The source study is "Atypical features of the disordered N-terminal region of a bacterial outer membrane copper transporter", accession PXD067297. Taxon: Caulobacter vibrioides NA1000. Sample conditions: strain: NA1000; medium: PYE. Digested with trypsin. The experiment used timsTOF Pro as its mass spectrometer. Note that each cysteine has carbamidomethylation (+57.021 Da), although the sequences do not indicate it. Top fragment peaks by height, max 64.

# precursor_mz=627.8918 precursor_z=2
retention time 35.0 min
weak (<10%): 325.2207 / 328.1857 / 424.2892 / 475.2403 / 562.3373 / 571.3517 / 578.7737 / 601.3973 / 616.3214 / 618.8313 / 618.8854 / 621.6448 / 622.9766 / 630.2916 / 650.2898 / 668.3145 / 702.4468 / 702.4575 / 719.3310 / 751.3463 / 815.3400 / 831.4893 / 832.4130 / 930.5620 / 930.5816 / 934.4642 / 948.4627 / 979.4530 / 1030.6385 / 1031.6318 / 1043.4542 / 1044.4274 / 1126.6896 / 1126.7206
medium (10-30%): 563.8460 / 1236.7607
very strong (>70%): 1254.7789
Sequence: KPVVETTVLRI
Confidence: 0.50
Next best: KPVVETTVLRL 0.50
Leucine and isoleucine cannot be told apart here.
Observed mass: 1253.769 Da
Peak labels, taking the likeliest candidate: 1254.78: p, 563.85: y(10)(2+), 618.89: p-H2O(2+), 1126.69: y(10), 831.49: y(7), 930.56: y(8), 562.34: b(10)(2+), 328.19: int. VVE, 424.29: b(4), 325.22: b(3), 702.45: y(6), 601.40: y(5)